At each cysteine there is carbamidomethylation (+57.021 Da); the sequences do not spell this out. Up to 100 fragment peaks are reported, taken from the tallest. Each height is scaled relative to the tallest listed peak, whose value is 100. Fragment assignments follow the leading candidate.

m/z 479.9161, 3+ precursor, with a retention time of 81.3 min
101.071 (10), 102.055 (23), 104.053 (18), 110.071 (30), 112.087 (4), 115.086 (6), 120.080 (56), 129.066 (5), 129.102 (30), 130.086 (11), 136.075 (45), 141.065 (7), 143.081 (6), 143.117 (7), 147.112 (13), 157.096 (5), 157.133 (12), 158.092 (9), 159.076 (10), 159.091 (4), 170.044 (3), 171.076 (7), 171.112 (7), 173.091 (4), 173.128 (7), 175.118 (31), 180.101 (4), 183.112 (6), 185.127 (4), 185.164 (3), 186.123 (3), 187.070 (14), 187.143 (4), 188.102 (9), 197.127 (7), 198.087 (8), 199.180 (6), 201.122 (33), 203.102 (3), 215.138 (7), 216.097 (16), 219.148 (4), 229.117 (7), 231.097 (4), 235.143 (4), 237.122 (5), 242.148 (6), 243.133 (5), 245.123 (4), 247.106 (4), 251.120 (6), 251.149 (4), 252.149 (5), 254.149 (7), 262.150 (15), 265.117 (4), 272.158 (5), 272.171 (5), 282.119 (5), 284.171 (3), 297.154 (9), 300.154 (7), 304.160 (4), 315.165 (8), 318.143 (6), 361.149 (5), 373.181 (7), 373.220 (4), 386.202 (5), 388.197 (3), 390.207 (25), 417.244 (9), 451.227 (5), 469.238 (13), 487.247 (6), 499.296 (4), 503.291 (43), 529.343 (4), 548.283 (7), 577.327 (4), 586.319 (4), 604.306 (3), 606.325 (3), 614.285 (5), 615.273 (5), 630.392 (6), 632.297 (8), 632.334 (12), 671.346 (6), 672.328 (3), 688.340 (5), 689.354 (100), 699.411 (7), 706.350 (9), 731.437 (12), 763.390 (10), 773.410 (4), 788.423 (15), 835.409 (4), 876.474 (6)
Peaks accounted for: 175.118 is y1+ +R, 262.150 is y2+ +S, 390.207 is y3+ +Q, 503.291 is y4+ +L, 252.149 is y4++, 632.334 is y5+ +E, 689.354 is y6+ +G, 788.423 is y7+ +V, 216.097 is b2+ +NT, 315.165 is b3+ +V, 386.202 is b4+ +A, 487.247 is b5+ +T, 158.092 is y1-NH3+, 245.123 is y2-NH3+, 373.181 is y3-NH3+, 671.346 is y6-H2O+, 672.328 is y6-NH3+, 198.087 is b2-H2O+, 297.154 is b3-H2O+, 469.238 is b5-H2O+, 632.297 is b6-H2O+, 188.102 is a2+, 129.102 is int(VG-CO), 143.117 is int(VA-CO), 157.096 is int(VG), 159.076 is int(GE-CO), 171.112 is int(VA), 173.091 is int(AT), 173.128 is int(TV-CO), 183.112 is int(TV-H2O), 187.070 is int(GE), 201.122 is int(TV), 215.138 is int(EL-CO), 237.122 is int(TY-CO), 242.148 is int(LQ), 243.133 is int(EL), 247.106 is int(TY-H2O), 254.149 is int(TVA-H2O), 265.117 is int(TY), 272.158 is int(TVA), 300.154 is int(GEL), 101.071 is immonium Q, 102.055 is immonium E, 112.087 is immonium R-NH3, 136.075 is immonium Y
Proposed sequence: NTVATYVGELQSR
Certainty: confident
PTMs: none
Chemical formula: C61H100N18O22
Mass error: +0.4 ppm
Matched intensity: 61%
Bonds covered: 11 of 12
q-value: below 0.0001
Organism: Sparus aurata
Order taken from the database: N1-T2

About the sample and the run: The sample material stems from Sparus aurata. Experimental condition: material: skin mucus; treatment: hypoxia. Enzyme used for proteolysis: trypsin. The mass spectrometer used for acquisition was Q Exactive.